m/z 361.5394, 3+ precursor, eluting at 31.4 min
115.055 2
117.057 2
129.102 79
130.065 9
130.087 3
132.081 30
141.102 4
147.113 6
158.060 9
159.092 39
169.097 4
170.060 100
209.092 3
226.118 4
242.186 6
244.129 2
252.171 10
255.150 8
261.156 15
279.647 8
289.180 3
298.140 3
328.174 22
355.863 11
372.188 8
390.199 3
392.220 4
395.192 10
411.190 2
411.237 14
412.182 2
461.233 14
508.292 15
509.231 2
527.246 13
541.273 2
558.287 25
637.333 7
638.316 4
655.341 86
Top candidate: WLKPPAENK
Estimated confidence: firm
Molecular formula: C51H79N13O13 | Calculated monoisotopic mass: 1081.5920 Da | Intensity explained: 66% | Cleavages seen: 7 of 8 | Protein: Tumor necrosis factor receptor superfamily member 19L (RELT, Q969Z4) | Protein's organism: Homo sapiens | Order not fixed by the main ion series: W1-L2
Assignments: y1 (147.113) | y2 (261.156) | y3 (390.199) | y4 (461.233) | y5 (558.287) | y5++ (279.647) | y6 (655.341) | y6++ (328.174) | y7++ (392.220) | y1-H2O (129.102) | y1-NH3 (130.087) | y2-NH3 (244.129) | y3-H2O (372.188) | y6-H2O (637.333) | y6-NH3 (638.316) | b3-NH3 (411.237) | b4-NH3 (508.292) | parent-NH3+++ (355.863) | int(PA-CO) (141.102) | int(PA) (169.097) | int(LK) (242.186) | int(PAE) (298.140) | int(PPAE) (395.192) | int(PAEN) (412.182) | imm. W (159.092)

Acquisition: Sample origin: Homo sapiens. The protease here was trypsin. Precursor fragmentation: HCD.